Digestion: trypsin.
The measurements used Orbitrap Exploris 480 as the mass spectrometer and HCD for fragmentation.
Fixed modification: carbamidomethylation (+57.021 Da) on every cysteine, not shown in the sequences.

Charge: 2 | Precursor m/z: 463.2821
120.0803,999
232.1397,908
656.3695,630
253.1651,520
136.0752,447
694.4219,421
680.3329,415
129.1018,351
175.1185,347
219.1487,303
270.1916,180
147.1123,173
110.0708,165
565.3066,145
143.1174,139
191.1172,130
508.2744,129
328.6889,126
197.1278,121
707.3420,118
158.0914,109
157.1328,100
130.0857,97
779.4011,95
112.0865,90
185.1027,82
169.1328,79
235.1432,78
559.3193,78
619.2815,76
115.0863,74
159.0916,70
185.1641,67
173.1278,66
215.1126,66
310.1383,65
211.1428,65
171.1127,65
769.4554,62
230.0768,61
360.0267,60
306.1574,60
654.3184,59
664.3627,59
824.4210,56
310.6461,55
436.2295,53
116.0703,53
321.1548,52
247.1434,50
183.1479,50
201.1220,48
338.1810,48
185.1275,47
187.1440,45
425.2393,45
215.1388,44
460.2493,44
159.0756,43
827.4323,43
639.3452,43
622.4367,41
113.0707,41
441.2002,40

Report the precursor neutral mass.
Multiplying (m/z − 1.00728) by 2 gives a neutral mass of 924.550 Da.

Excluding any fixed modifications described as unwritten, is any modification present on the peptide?
No, none to report.

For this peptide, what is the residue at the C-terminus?
Arginine, written R.

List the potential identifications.
IRPVIDGR
Match probability: 99%

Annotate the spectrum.
232.1397 [y2]; 656.3695 [y6]; 253.1651 [b2-NH3]; 694.4219 [b6]; 175.1185 [y1]; 270.1916 [b2]; 328.6889 [y6^2+]; 158.0914 [y1-NH3]; 112.0865 [immonium R-NH3]; 559.3193 [y5]; 215.1126 [y2-NH3]; 425.2393 [internal PVID]; 460.2493 [y4]; 639.3452 [y6-NH3]